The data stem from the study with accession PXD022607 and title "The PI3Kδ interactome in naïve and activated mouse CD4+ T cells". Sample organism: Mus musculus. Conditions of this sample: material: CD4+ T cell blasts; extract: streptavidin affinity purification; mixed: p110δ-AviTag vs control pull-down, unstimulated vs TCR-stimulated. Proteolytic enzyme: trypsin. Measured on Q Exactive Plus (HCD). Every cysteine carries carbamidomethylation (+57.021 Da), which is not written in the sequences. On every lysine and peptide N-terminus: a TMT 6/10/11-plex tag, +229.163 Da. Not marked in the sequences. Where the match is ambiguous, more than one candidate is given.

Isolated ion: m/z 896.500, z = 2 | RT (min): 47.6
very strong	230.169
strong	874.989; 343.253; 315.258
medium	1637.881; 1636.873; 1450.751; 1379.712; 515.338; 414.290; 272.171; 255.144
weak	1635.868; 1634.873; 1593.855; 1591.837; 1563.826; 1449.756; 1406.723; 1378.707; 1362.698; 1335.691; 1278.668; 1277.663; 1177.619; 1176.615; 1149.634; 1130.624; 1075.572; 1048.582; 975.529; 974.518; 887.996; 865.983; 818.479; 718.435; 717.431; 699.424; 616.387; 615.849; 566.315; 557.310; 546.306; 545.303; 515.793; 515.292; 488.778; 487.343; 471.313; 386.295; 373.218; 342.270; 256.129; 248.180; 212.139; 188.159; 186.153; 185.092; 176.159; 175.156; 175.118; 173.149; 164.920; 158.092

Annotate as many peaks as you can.
175.118 y1 +R; 272.171 y2 +P; 373.218 y3 +T; 545.303 y5 +AT; 974.518 y10; 1075.572 y11 +T; 1176.615 y12 +T; 1277.663 y13 +T; 1378.707 y14 +T; 1449.756 y15 +A; 343.253 b1 +I; 414.290 b2 +A; 515.338 b3 +T; 616.387 b4 +T; 717.431 b5 +T; 818.479 b6 +T; 158.092 y1-NH3; 255.144 y2-NH3; 699.424 b5-H2O; 1130.624 b10-H2O; 315.258 a1; 386.295 a2; 487.343 a3; 230.169 tag ion

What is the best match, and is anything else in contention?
{"IATTTTGTATVATTPR": 0.99}

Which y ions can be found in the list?
y1, y2, y3, y5, y10, y11, y12, y13, y14 and y15.

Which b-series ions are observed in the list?
b1, b2, b3, b4, b5 and b6.

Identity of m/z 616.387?
The identity of the m/z 616.387 peak is b4: the first 4 residues (IATT), charge 1+.

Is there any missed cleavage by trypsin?
Zero missed sites.